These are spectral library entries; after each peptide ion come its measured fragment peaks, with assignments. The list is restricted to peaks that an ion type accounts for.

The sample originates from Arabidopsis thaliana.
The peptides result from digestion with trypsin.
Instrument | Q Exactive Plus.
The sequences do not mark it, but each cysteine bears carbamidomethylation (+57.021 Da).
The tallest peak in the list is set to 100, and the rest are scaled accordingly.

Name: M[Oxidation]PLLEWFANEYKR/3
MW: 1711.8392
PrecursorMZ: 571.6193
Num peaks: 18
102.0550 9 imm. E
120.0798 100 imm. F
136.0751 21 imm. Y
158.0907 12 y1-NH3
159.0912 36 imm. W
175.1186 28 y1
181.0966 9 b2-CH4SO
217.0980 6 a2
245.0925 7 b2
358.1783 5 b3
466.2763 9 y3
595.3155 10 y4
600.3040 8 b5
692.3307 6 y5-NH3
709.3668 25 y5
780.3848 29 y6
786.3731 7 b6
927.4701 14 y7
Posterior probability: 99%

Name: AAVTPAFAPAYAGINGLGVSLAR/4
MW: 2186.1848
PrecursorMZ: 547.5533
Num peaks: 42
115.0863 15 a2
120.0801 45 imm. F
136.0754 31 imm. Y
141.1009 13 internal PA-CO
143.0803 14 b2
143.1176 14 internal AV-CO
169.0974 26 internal PA
171.1113 7 internal AV
172.0709 7 internal NG
173.1270 7 internal VT-CO
175.1189 16 y1
199.1076 5 internal TP
201.1216 14 internal VT
207.1128 5 internal AY-CO
228.1342 6 internal IN
229.1300 5 y2-NH3
235.1051 5 internal AY
240.1316 7 internal APA
242.1493 16 b3
244.1277 4 internal GVS
246.1548 10 y2
270.1425 4 internal TPA
285.1524 7 internal GIN
316.1670 14 internal PAF
332.1599 9 internal PAY
342.1783 5 internal GING
343.1948 19 b4
359.2383 8 y3
403.1963 6 internal APAY
428.2604 8 y4-H2O
446.2669 56 y4
511.2859 10 b6
545.3429 15 y5
602.3632 100 y6
658.3487 10 b7
715.4500 7 y7
729.3891 8 b8
772.4635 17 y8
869.4684 4 y9-NH3
886.5183 15 y9
897.4902 5 b10
1056.6251 6 y11
Posterior probability: 99%

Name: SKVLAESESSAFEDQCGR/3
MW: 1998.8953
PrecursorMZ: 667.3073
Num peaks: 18
102.0554 18 imm. E
120.0804 100 imm. F
158.0913 19 y1-NH3
175.1196 44 y1
216.1345 16 b2
232.1382 18 y2
392.1700 22 y3
414.2130 11 b8-NH3²⁺
428.2857 13 b4
520.2337 35 y4
628.3687 13 b6
635.2464 71 y5
746.2882 11 y6-H2O
764.3033 72 y6
911.3716 58 y7
982.4177 18 y8
1000.4841 12 b10-H2O
1089.5214 14 b11
Posterior probability: 99%